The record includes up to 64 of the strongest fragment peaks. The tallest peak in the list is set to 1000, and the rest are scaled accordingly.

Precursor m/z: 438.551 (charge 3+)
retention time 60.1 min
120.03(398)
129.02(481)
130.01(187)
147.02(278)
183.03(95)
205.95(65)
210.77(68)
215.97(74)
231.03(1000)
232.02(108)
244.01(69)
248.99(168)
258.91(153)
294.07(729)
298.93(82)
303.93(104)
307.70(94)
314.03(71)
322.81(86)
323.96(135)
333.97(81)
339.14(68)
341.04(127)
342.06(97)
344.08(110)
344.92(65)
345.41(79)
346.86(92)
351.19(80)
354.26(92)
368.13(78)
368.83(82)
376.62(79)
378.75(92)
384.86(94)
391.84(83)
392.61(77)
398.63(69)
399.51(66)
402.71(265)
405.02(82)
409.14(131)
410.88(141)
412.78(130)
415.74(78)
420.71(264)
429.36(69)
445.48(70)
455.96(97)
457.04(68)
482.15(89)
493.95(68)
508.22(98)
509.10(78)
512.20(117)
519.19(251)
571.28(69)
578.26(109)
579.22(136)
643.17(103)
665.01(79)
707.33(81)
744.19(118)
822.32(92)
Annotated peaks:
147.02,y1
294.07,y2
409.14,y3
508.22,y4
579.22,y5
707.33,y6
354.26,y6²⁺
822.32,y7
519.19,y9²⁺
368.13,b6²⁺
129.02,y1-H2O
248.99,a2
120.03,immonium F
Suggested sequence: EFTNDKAVDFK
Est. probability: 0.99
Molecular formula: C59H88N14O20
Monoisotopic mass: 1312.6299 Da
Intensity explained: 34%
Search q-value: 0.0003
Organism: Cupriavidus necator
Stretches of unproven order: E1-F2, T3-N4

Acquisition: organism=Cupriavidus necator H16. The sample: strain: H16 (ATCC 17699); material: cell pellet; medium: defined minimal medium DSM 55 modified. Protein cleavage by trypsin. The instrument was Orbitrap Fusion Lumos. Low-resolution MS/MS; allow 0.5 m/z on fragment masses.